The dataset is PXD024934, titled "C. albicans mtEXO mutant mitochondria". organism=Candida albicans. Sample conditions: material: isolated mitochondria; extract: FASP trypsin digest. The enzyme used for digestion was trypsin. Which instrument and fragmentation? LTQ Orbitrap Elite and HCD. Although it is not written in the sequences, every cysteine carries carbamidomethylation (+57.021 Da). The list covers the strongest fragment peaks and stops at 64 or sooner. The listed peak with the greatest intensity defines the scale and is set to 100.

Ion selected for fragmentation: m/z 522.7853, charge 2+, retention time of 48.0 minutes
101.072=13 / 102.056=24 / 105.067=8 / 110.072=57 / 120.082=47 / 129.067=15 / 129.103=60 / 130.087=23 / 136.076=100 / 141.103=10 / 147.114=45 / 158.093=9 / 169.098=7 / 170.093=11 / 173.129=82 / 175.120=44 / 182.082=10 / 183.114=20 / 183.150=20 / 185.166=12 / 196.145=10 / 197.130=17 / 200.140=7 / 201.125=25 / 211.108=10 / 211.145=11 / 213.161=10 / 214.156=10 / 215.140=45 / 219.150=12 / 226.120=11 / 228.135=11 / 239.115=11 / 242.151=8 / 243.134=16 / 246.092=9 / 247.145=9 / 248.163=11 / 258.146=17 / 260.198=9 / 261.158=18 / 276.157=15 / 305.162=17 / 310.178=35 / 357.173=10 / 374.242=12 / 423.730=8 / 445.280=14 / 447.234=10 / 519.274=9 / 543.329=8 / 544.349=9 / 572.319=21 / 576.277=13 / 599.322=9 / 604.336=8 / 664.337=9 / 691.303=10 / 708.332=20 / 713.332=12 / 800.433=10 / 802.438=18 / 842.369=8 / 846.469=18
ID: LEEEVANLK
Reliability: high
Modifications: none
Monoisotopic mass: 1043.5499 Da
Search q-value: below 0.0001
From protein: Slk19p (KER1, Q5ADT0)
Residues: 789-797
Residues whose order the peaks leave open: L1-E2
Assignments: y1 +K at 147.114; y2 +L at 260.198; y3 +N at 374.242; y4 +A at 445.280; y5 +V at 544.349; y7 +EE at 802.438; b2 +LE at 243.134; y1-H2O at 129.103; y1-NH3 at 130.087; a2 at 215.140; imm(E) at 102.056